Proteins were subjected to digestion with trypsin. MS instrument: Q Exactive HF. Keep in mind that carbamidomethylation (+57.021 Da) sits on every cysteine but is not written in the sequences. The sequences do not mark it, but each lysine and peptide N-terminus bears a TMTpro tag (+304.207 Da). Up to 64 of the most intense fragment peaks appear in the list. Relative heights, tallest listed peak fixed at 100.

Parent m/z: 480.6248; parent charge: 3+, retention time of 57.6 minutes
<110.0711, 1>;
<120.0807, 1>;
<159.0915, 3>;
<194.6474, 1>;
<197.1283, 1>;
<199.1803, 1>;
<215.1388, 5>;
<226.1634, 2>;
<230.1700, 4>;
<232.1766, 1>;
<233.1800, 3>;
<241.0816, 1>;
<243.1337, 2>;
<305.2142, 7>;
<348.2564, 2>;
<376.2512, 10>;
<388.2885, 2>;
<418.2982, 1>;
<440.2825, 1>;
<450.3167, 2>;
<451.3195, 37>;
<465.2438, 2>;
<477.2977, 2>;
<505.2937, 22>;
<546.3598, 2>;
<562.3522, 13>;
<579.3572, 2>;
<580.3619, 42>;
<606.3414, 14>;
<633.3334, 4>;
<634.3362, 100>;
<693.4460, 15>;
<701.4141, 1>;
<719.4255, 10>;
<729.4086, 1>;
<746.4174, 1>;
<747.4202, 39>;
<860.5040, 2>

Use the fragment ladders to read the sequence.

In neutral form, the 3+ precursor at m/z 480.6248 has a mass of 1438.853 Da.

Stepping through the y ions from the C-terminus, beginning from water plus a proton (19.018):
y1 451.3195: +432.3017 = K(+304.21)
y2 580.3619: +129.0424 = E
y3 693.4460: +113.0841 = L/I
From the last y ion to the intact peptide (MH+): 746.41 = a gap that this step does not resolve

b series, read from the N-terminus, starting from a proton (1.007):
b1 376.2512: +375.2439 = A with the terminal +304.21
b2 505.2937: +129.0425 = E
b3 634.3362: +129.0425 = E
b4 747.4202: +113.0840 = L/I
b5 860.5040: +113.0838 = L/I
Subtracting water and the last b ion from MH+: 561.35 = a gap that could be E + K(+304.21)

AEEILEK is the matched peptide, and its calculated mass is 1438.853 Da. Telling L from I takes more than these masses.

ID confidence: firm
Assignments: 215.1388 -> internal EI-CO, 226.1634 -> y1^2, 243.1337 -> internal EI, 305.2142 -> cleaved tag, 348.2564 -> a1, 376.2512 -> b1, 451.3195 -> y1, 477.2977 -> a2, 505.2937 -> b2, 562.3522 -> y2-H2O, 580.3619 -> y2, 606.3414 -> a3, 634.3362 -> b3, 693.4460 -> y3, 719.4255 -> a4, 729.4086 -> b4-H2O, 747.4202 -> b4, 860.5040 -> b5